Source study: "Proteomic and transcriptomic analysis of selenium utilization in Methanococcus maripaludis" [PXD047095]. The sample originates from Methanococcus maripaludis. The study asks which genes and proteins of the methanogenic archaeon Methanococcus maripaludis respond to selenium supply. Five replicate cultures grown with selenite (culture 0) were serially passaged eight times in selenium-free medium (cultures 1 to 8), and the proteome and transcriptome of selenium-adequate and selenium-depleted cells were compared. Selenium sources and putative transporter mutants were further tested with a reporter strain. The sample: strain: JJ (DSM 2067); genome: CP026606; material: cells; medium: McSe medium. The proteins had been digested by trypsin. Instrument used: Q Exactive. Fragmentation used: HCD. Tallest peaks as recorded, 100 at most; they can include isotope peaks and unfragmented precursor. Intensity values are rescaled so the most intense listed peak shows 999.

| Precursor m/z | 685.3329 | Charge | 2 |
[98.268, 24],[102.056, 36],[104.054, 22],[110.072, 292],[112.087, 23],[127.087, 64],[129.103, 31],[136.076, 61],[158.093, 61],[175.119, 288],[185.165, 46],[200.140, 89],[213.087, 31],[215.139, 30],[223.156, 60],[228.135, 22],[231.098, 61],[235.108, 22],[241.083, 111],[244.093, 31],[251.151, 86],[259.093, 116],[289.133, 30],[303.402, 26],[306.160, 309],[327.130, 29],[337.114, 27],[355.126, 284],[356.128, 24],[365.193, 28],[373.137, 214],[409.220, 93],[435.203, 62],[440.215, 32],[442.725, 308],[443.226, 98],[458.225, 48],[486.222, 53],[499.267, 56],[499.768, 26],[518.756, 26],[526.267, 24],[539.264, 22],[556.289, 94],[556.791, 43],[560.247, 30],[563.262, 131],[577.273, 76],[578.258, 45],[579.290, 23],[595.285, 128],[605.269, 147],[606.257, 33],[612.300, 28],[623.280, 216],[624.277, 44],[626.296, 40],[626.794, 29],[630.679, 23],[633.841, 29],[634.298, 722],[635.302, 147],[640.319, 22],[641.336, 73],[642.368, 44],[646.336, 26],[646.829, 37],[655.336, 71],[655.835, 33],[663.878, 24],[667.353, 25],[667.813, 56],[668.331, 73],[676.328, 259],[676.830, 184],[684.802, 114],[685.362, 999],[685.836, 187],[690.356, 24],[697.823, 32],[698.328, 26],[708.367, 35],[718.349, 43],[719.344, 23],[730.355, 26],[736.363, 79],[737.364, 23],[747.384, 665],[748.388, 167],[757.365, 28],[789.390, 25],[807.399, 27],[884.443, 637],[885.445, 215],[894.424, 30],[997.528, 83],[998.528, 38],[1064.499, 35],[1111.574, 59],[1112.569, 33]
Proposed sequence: EENLHIAQEMR
Reliability: high, 99%
Other contenders: none
Modified residues: none | Formula: C56H92N18O20S | Precursor mass error: +4.1 ppm | Matched intensity: 72% | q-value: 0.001 | Observed mass: 1368.651 Da | Termini: one end was not made by the enzyme | Residues the ladder does not order: none
Fragment matches: 102.056 -> a1, 104.054 -> immonium M, 110.072 -> immonium H, 112.087 -> immonium R-17, 158.093 -> y1-17, 175.119 -> y1, 200.140 -> NL-28 internal, 223.156 -> LH-28 internal, 228.135 -> NL internal, 231.098 -> a2, 241.083 -> b2-18, 244.093 -> EN internal, 251.151 -> LH internal, 259.093 -> b2, 289.133 -> y2-17, 306.160 -> y2, 355.126 -> b3-18, 356.128 -> b3-18 iso1, 365.193 -> y6-18^2+, 373.137 -> b3, 435.203 -> y3, 442.725 -> y7^2+, 443.226 -> y7^2+ iso1, 458.225 -> a4, 486.222 -> b4, 499.267 -> y8^2+, 499.768 -> y8^2+ iso1, 556.289 -> y9^2+, 556.791 -> y9^2+ iso1, 563.262 -> y4, 595.285 -> a5, 605.269 -> b5-18, 606.257 -> b5-17, 612.300 -> y10-17^2+, 623.280 -> b5, 624.277 -> b5 iso1, 634.298 -> y5, 635.302 -> y5 iso1, 676.328 -> precursor-18^2+, 676.830 -> precursor-18^2+ iso1, 708.367 -> a6, 718.349 -> b6-18, 719.344 -> b6-17, 730.355 -> y6-17, 736.363 -> b6, 737.364 -> b6 iso1, 747.384 -> y6, 748.388 -> y6 iso1, 789.390 -> b7-18, 807.399 -> b7, 884.443 -> y7, 885.445 -> y7 iso1, 997.528 -> y8, 998.528 -> y8 iso1, 1064.499 -> b9, 1111.574 -> y9, 1112.569 -> y9 iso1